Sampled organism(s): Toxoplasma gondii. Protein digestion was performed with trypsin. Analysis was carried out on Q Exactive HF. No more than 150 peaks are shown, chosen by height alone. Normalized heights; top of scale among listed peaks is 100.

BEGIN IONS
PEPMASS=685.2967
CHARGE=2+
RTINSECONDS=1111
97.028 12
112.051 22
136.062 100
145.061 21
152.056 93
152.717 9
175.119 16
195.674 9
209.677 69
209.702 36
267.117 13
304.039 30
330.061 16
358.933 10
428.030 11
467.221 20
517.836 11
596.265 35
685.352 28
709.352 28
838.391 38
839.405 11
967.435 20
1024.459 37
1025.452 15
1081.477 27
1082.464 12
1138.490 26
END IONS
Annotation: y6 838.391 | y8 1024.459 | y4 596.265 | y5 709.352 | y9 1081.477 | y10 1138.490 | b2 145.061 | y7 967.435 | y3 467.221 | y1 175.119
Suggested sequence: SGSGGGEEIEYER, 0.99
Calculated mass: 1368.5794 Da
Precursor mass error: -0.4 ppm
Bonds covered: 10 of 12
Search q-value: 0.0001
Precursor neutral mass: 1368.579 Da
Order taken from the database: S1-G2, Y11-E12